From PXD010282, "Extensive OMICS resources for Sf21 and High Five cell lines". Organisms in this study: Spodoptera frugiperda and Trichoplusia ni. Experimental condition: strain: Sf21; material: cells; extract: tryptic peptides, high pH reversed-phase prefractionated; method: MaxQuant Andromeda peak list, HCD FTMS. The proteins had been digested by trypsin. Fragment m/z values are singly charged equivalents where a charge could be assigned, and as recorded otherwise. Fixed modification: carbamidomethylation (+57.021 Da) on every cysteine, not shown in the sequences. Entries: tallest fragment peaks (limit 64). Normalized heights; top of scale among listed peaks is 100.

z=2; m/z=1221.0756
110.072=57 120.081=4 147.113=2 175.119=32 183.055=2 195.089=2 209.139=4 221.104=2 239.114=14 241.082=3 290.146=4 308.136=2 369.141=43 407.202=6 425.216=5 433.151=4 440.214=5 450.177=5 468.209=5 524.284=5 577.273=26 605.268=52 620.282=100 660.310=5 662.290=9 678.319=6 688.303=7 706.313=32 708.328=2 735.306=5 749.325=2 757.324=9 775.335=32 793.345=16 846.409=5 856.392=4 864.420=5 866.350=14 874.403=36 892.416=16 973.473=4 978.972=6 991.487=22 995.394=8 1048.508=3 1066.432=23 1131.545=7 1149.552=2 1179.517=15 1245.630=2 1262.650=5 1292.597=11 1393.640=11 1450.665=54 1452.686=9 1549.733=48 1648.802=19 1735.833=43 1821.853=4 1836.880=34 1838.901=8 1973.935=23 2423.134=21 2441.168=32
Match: (-17.03)-QEQVHTSVVGTLLAEMDGLCDR, probability 99%
Modified residues: cyclisation to pyroglutamate on the N-terminus
Calculated mass: 2440.1363 Da
Precursor mass error: +0.2 ppm
Intensity explained: 85%
Bonds covered: 19 of 21
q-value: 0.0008
Observed mass: 2440.137 Da
Order not fixed by the main ion series: Q1-E2, G18-L19
Fragment assignments: immonium H (110.072); y1 (175.119); int(HT-18) (221.104); int(HT) (239.114); b2 (241.082); y2 (290.146); b3 (369.141); int(VHTS) (425.216); y3-17 (433.151); a4 (440.214); y3 (450.177); b4 (468.209); a5 (577.273); b5 (605.268); y5 (620.282); a6 (678.319); b6-18 (688.303); b6 (706.313); y6 (735.306); b7-18 (775.335); b7 (793.345); a8 (864.420); y7 (866.350); b8-18 (874.403); b8 (892.416); b9-18 (973.473); b9 (991.487); y8 (995.394); b10 (1048.508); y9 (1066.432); b11-18 (1131.545); b11 (1149.552); y10 (1179.517); y11 (1292.597); y12 (1393.640); y13 (1450.665); y14 (1549.733); y15 (1648.802); y16 (1735.833); b17 (1821.853); y17 (1836.880); y18 (1973.935)